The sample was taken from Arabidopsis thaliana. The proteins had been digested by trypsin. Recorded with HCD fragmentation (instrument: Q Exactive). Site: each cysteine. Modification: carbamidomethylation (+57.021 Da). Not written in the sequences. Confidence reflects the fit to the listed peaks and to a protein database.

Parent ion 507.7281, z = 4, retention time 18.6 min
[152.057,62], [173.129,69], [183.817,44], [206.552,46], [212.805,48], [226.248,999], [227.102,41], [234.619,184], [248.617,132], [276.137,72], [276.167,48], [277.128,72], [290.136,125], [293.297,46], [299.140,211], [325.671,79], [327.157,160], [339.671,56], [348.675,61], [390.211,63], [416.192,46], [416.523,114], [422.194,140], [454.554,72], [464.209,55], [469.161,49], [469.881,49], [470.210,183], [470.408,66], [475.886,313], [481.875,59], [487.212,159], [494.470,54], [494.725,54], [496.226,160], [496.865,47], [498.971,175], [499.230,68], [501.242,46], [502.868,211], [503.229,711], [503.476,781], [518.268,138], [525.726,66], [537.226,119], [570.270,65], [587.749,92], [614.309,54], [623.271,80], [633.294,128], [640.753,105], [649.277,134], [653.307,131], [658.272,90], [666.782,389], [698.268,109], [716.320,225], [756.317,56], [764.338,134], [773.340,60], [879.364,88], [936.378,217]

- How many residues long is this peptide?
  18 amino acid residues.

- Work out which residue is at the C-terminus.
  R, arginine.

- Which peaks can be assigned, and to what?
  [(276.167, "y2 +TR"), (390.211, "y3 +N"), (518.268, "y4 +Q"), (633.294, "y5 +D"), (764.338, "y6 +M"), (879.364, "y7 +D"), (936.378, "y8 +G"), (537.226, "y9++ +H"), (587.749, "y10++ +T"), (623.271, "y11++ +A"), (666.782, "y12++ +S"), (716.320, "y13++ +V"), (496.226, "b4"), (248.617, "b4++"), (299.140, "b5++ +T"), (348.675, "b6++ +V"), (422.194, "b12+++"), (501.242, "y4-NH3"), (658.272, "y12-NH3++"), (290.136, "b5-H2O++"), (339.671, "b6-H2O++"), (503.229, "precursor-H2O++++"), (503.476, "precursor-NH3++++")]

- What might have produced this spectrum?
  1) SRDHTVSATHGDMDQNTR | secure, 99%

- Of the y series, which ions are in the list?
  y2, y3, y4, y5, y6, y7, y8, y9, y10, y11, y12 and y13.

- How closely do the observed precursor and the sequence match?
  Compared with the calculated m/z (507.7292), the error amounts to -2.1 ppm.

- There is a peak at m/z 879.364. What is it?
  Identity of m/z 879.364: y7 - the last 7 residues (DMDQNTR), charge 1+.

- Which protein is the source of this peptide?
  Eukaryotic initiation factor 4A-1 (EIF4A1, P41376), residues 300 to 317; number of other genes with the same peptide: 7.